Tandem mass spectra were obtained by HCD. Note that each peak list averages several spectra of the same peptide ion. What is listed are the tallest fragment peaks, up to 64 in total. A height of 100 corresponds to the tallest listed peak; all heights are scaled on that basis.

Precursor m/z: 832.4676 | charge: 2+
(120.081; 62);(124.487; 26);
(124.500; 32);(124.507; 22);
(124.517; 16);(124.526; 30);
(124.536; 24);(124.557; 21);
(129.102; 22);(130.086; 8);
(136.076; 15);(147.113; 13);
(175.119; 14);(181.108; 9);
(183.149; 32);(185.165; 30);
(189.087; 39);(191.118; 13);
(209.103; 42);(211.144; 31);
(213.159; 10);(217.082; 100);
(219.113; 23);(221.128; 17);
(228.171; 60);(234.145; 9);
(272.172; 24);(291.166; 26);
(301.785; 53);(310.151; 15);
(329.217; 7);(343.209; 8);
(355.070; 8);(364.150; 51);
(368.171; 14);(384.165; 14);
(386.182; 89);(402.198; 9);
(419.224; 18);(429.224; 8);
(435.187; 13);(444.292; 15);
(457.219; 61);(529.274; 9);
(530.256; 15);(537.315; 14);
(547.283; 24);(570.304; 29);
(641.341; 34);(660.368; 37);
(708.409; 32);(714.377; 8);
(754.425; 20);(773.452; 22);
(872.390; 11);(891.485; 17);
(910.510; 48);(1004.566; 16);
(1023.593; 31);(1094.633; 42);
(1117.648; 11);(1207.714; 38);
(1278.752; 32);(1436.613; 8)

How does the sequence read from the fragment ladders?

Neutral precursor mass: 1662.921 Da, from m/z 832.4676 at charge 2+.

y ladder (C-terminus first), start = water + proton (19.018):
y1 147.113: +128.095 = K
y2 234.145: +87.032 = S
y3 291.166: +57.021 = G
y4 419.224: +128.058 = Q
y5 547.283: +128.059 = Q
y6 660.368: +113.085 = L/I
y7 773.452: +113.084 = L/I
y8 910.510: +137.058 = H
y9 1023.593: +113.083 = L/I
y10 1094.633: +71.040 = A
y11 1207.714: +113.081 = L/I
y12 1278.752: +71.038 = A
How far from the last y ion to MH+? 385.18 = residues not identified by this step

Beginning at a proton (1.007), read the b ions from the N-terminus:
b(n) 386.182: +385.175 = residues not identified by this step
b(n) 457.219: +71.037 = A
b(n) 570.304: +113.085 = L/I
b(n) 641.341: +71.037 = A
b(n) 754.425: +113.084 = L/I
b(n) 891.485: +137.060 = H
b(n) 1004.566: +113.081 = L/I
b(n) 1117.648: +113.082 = L/I

From these steps alone: (385.175 Da)ALALHLLQQGSK. Each L may be isoleucine.

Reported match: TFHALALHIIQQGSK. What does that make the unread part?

385.175 = TFH (calculated 385.175)
The peptide's calculated mass is 1662.921 Da.

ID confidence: confident, 99%
Peak labels: 120.081 [immonium F]; 129.102 [y1-18]; 130.086 [y1-17]; 147.113 [y1]; 181.108 [int HA-28]; 209.103 [int HA]; 221.128 [a2]; 234.145 [y2]; 291.166 [y3]; 368.171 [b3-18]; 386.182 [b3]; 402.198 [y4-17]; 419.224 [y4]; 429.224 [a4]; 457.219 [b4]; 529.274 [y5-18]; 530.256 [y5-17]; 547.283 [y5]; 570.304 [b5]; 641.341 [b6]; 660.368 [y6]; 708.409 [y13^2]; 754.425 [b7]; 773.452 [y7]; 891.485 [b8]; 910.510 [y8]; 1004.566 [b9]; 1023.593 [y9]; 1094.633 [y10]; 1117.648 [b10]; 1207.714 [y11]; 1278.752 [y12]